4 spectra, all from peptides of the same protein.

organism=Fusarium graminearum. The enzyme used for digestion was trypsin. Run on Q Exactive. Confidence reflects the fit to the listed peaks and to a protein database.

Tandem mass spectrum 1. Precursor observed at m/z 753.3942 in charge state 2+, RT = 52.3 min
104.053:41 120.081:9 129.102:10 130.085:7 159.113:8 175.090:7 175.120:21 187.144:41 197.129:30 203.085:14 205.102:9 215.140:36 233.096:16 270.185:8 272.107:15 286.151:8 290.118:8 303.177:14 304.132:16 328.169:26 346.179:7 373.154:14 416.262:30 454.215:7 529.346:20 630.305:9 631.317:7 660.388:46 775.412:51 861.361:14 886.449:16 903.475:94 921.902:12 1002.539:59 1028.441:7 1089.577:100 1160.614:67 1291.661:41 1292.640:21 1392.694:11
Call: ITMASVQDMIIQR [very strong]
What each peak is: immonium M = 104.053, internal-MA-CO = 175.090, y1 = 175.120, a2 = 187.144, b2-H2O = 197.129, internal-MA = 203.085, internal-TM-CO = 205.102, b2 = 215.140, internal-TM = 233.096, internal-MAS-H2O = 272.107, y2-NH3 = 286.151, internal-MAS = 290.118, y2 = 303.177, internal-TMA = 304.132, b3-H2O = 328.169, b3 = 346.179, y3 = 416.262, y4 = 529.346, y5 = 660.388, y6 = 775.412, y7-NH3 = 886.449, y7 = 903.475, y8 = 1002.539, y9 = 1089.577, y10 = 1160.614, y11 = 1291.661, y12 = 1392.694

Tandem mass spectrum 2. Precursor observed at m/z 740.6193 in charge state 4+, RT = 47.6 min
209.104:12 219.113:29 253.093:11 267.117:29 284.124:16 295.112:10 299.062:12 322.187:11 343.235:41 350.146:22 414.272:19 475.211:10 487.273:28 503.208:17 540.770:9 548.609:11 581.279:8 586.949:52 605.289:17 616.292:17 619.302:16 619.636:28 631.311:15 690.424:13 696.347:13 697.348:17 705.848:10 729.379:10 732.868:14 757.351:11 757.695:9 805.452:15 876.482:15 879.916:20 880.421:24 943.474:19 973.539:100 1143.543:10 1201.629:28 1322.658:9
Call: YMAHILVDHEISPHDPMPADYLAPVK [very strong]
What each peak is: internal-AH = 209.104, internal-DH = 253.093, a2 = 267.117, internal-PAD = 284.124, b2 = 295.112, internal-AHI = 322.187, y3 = 343.235, internal-PHD = 350.146, y4 = 414.272, a4 = 475.211, y9++ = 487.273, b4 = 503.208, b9++ = 540.770, b14+++ = 548.609, b15+++ = 586.949, b10++ = 605.289, b5 = 616.292, b16+++ = 619.302, b16+++ 13C = 619.636, internal-PADYLA = 631.311, y6 = 690.424, b12-H2O++ = 696.347, b6 = 729.379, b20+++ = 757.351, y7 = 805.452, y8 = 876.482, b15++ = 879.916, b15++ 13C = 880.421, b8 = 943.474, y9 = 973.539, y11 = 1201.629, b11 = 1322.658

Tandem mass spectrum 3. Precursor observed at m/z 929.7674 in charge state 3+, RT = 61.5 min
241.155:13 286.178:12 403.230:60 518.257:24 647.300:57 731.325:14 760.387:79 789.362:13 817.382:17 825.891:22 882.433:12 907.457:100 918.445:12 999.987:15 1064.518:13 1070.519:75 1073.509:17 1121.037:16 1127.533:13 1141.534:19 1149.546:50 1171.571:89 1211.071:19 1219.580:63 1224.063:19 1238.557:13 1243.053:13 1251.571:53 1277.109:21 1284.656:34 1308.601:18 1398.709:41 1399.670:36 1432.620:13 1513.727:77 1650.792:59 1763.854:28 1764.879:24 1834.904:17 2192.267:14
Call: TAIGM(ox)GNEYALHDNLTYFIEDIDR [very strong]
What each peak is: b3 = 286.178, y3 = 403.230, y4 = 518.257, y5 = 647.300, y6 = 760.387, y13-NH3++ = 817.382, y13++ = 825.891, y14++ = 882.433, y7 = 907.457, y8 = 1070.519, y18++ = 1121.037, y19++ = 1149.546, y9 = 1171.571, y21-CH4SO++ = 1219.580, y21-NH3++ = 1243.053, y21++ = 1251.571, y10 = 1284.656, y11 = 1398.709, y12 = 1513.727, y13 = 1650.792, y14 = 1763.854, y15 = 1834.904

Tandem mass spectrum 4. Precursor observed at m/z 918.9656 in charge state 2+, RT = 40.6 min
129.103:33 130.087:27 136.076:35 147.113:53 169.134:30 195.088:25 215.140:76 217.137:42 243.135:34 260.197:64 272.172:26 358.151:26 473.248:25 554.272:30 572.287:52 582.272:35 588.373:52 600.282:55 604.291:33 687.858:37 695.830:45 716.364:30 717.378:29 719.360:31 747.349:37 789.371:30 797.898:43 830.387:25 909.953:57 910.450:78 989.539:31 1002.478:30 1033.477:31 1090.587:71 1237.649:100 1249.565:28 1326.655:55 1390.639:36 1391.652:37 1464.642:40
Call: EIYGHFTNATDTNLLK [strong]
What each peak is: y1-H2O = 129.103, y1-NH3 = 130.087, immonium Y = 136.076, y1 = 147.113, internal-GH = 195.088, a2 = 215.140, b2 = 243.135, y2 = 260.197, internal-YGH = 358.151, a5 = 572.287, b5-H2O = 582.272, y5 = 588.373, b5 = 600.282, y12++ = 687.858, y13++ = 716.364, b6 = 747.349, b14++ = 789.371, y14++ = 797.898, b7-H2O = 830.387, p-H2O++ = 909.953, p-NH3++ = 910.450, y9 = 989.539, b9 = 1033.477, y10 = 1090.587, y11 = 1237.649, b11 = 1249.565, b13 = 1464.642

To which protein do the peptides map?
Guanine nucleotide-binding protein alpha-2 subunit (FUG_LOCUS179026, A0A2H3GLZ1, Gibberella zeae).

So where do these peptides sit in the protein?
YMAHILVDHEISPHDPMPADYLAPVK (103-128), TAIGMGNEYALHDNLTYFIEDIDR (138-161), EIYGHFTNATDTNLLK (319-334), ITMASVQDMIIQR (335-347).

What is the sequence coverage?
Coverage: 79 of 354 residues, 22%.